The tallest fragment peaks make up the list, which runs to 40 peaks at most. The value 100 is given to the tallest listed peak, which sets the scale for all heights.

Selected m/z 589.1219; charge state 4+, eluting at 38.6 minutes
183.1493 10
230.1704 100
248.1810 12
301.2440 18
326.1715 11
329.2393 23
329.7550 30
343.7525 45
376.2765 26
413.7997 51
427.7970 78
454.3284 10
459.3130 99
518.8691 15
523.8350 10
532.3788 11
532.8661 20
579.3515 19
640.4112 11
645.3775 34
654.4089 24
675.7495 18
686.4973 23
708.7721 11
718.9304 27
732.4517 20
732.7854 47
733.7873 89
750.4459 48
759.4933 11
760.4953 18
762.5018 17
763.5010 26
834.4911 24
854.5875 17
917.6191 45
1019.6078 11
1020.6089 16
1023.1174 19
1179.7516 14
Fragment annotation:
- cleaved tag, 230.1704
- y4 2+, 459.3130
- b4 2+, 427.7970
- y9 2+, 750.4459
- b2 2+, 343.7525
- y4, 917.6191
- y7 2+, 645.3775
- b9 2+, 718.9304
- y1, 376.2765
- b8 2+, 654.4089
- y11 2+, 834.4911
- b2, 686.4973
- b1, 329.2393
- b6 2+, 532.8661
- y6-NH3 2+, 579.3515
- a1, 301.2440
- y12 3+, 675.7495
- b4, 854.5875
- b7, 1179.7516
- internal PID, 326.1715
- y5 2+, 523.8350
Plausible peptides:
1. (tmt)-VK(tmt)PAPIDQEPSK(tmt)K(tmt), very high, 99%
Theoretical neutral mass: 2352.4552 Da
Precursor error: +1.4 ppm
Intensity explained: 62%
Bonds covered: 8 of 12
Observed mass: 2352.458 Da
Order not fixed by the main ion series: P3-A4, P5-I6, P10-K12

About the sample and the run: Sample source (organism): Cricetulus griseus. Experimental condition: tmt channels: CHO-K1-IgG cells, CHL-YN-IgG cells, lung tissue (triplicates); fraction: 12. The digestion used trypsin. The spectra come from Orbitrap Fusion Lumos, and fragmentation was by HCD.